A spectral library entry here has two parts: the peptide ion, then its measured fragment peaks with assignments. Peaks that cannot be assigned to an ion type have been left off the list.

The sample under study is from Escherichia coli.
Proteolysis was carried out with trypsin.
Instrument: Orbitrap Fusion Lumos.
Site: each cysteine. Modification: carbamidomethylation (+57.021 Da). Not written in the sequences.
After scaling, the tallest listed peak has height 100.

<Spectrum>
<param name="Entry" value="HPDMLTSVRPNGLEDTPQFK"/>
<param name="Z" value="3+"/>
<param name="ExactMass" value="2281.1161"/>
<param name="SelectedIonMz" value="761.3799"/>
<mz>120.081 129.102 130.086 147.113 185.092 213.087 226.118 235.119 276.170 294.181 332.135 344.127 373.186 405.213 519.292 620.340 709.862 715.694 735.366 755.377 755.710 822.893 831.900 844.933 864.410 873.416 873.918 882.421 901.473 901.978 958.484 966.996 985.974 986.474 994.977 1015.999 1024.510 1073.035 1073.537</mz>
<h>23 22 15 22 11 30 36 83 12 59 33 25 10 12 41 37 8 12 10 58 100 39 20 32 17 24 31 22 12 15 8 34 13 18 11 10 32 35 57</h>
<ion>"imm(F)" "y1-H2O" "y1-NH3" "y1" "int(PD-CO)" "int(PD)" "int(PQ)" "b2" "y2-H2O" "y2" "b3-H2O" "int(PDM)" "int(PQF)" "y3-NH3" "y4" "y5" "b13++" "y19+++" "y6" "precursor-H2O+++" "precursor-NH3+++" "b15-H2O++" "b15++" "y15++" "y7" "b16-H2O++" "b16-H2O++ M+1" "b16++" "y16++" "y16++ M+1" "y17-NH3++" "y17++" "b18-H2O++" "b18-H2O++ M+1" "b18++" "y18-NH3++" "y18++" "y19++" "y19++ M+1"</ion>
</Spectrum>
How sure: high

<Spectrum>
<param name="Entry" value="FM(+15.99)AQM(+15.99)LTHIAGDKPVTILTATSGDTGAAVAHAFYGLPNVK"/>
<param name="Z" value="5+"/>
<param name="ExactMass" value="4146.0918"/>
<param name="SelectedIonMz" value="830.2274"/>
<mz>120.081 129.102 136.076 147.113 169.134 171.113 173.092 187.144 197.128 200.103 212.103 215.139 231.113 246.181 280.165 295.111 298.176 311.171 366.148 411.261 440.250 457.277 496.720 573.307 588.782 627.382 693.880 757.910 758.411 790.445 808.434 865.945 894.462 894.959 937.516 937.974 988.496 1008.549 1024.016 1024.513 1066.035 1074.544 1075.041 1145.611 1176.553 1216.646 1315.719 1386.755</mz>
<h>30 11 8 7 23 8 8 16 17 7 27 12 22 12 15 28 13 19 7 8 13 100 7 8 6 18 10 9 13 17 15 8 19 31 23 24 29 27 11 15 10 14 24 23 7 32 10 14</h>
<ion>"imm(F)" "y1-H2O" "imm(Y)" "y1" "int(PV-CO)" "int(AV)" "int(TA)" "int(LT-CO)" "int(PV)" "int(AQ)" "int(PN)" "int(LT)" "b2-CH4SO" "y2" "int(PVT-H2O)" "b2" "int(PVT)" "int(PNV)" "b3" "int(PVTI)" "y4-NH3" "y4" "b8++" "y10++" "b10++" "y6" "y13++" "y15++" "y15++ M+1" "y7" "y16++" "y17++" "y18++" "y18++ M+1" "y8" "y19++" "y20++" "y9" "y21++" "y21++ M+1" "y22-NH3++" "y22++" "y22++ M+1" "y10" "b10" "y11" "y12" "y13"</ion>
</Spectrum>
How sure: high